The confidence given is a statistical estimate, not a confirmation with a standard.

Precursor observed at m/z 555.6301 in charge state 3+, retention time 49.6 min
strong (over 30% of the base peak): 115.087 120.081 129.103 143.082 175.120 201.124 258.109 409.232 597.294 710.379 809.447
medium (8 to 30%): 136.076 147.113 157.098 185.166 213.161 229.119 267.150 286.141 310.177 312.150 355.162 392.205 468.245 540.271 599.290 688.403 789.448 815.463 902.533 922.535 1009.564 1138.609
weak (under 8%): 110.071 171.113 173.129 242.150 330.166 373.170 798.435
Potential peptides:
1) AADLGVESIVIGMPHR: firm
Monoisotopic mass: 1663.8716 Da
Error: -1.9 ppm
Share of listed intensity explained: 74%
Bond coverage: 11 of 15
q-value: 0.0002
Measured neutral mass: 1663.868 Da
Interpreted peaks: 110.071 immonium H, 115.087 a2, 129.103 internal-GV-CO, 143.082 b2, 157.098 internal-GV, 171.113 internal-LG, 173.129 internal-SI-CO, 175.120 y1, 185.166 internal-IV-CO, 201.124 internal-SI, 213.161 internal-IV, 229.119 internal-DL, 258.109 b3, 286.141 internal-DLG, 330.166 internal-ESI, 392.205 y3-NH3, 409.232 y3, 540.271 y4, 597.294 y5, 710.379 y6, 809.447 y7, 922.535 y8, 1009.564 y9, 1138.609 y10

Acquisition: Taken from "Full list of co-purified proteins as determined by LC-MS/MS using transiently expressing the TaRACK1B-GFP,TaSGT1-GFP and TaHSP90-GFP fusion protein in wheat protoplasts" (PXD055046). Organism of origin: Triticum aestivum. Recorded for this sample: material: protoplasts; genotype: transient expression of TaSGT1-GFP; treatment: bait TaSGT1-GFP; time: 16 h after transfection; extract: immunoprecipitation eluate. The sample was digested using trypsin. Spectra were acquired by HCD fragmentation.